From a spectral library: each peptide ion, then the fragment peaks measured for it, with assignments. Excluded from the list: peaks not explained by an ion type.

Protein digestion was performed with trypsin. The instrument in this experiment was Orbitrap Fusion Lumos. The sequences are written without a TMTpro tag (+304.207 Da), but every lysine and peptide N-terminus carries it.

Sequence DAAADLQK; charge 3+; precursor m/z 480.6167
748.378  10000 b5
451.319  7021 y1
562.314  5405 b3
491.278  3315 b2
579.377  3052 y2
633.352  2068 b4
420.241  1409 b1
562.357  1340 y2-NH3
281.678  1006 y2-NH3++
305.214  814 tag ion
534.320  598 a3
561.366  557 y2-H2O
861.460  460 b6
226.163  355 y1++
463.284  348 a2
692.462  319 y3
242.149  224 internal LQ
605.356  189 a4
807.487  157 y4
833.468  137 a6
P(correct): 99%

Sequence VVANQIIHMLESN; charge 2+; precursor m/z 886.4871
590.361  10000 b8++
816.489  6870 b5
1042.657  6333 b7
929.572  6133 b6
655.881  3171 b9++
110.071  2925 imm. H
503.351  2252 b2
712.422  1748 b10++
404.282  1729 b1
776.944  1691 b11++
730.316  1672 y6
574.387  1573 b3
688.430  1395 b4
269.106  1383 internal HM
382.190  1361 internal IHM
511.231  940 internal HMLE
376.287  743 a1
877.972  685 precursor-NH3++
901.581  684 a6
788.493  505 a5
251.150  461 internal IH
1025.634  424 b7-NH3
314.144  411 internal ANQ
495.271  391 internal IIHM
843.401  370 y7
820.459  357 b12++
P(correct): 99%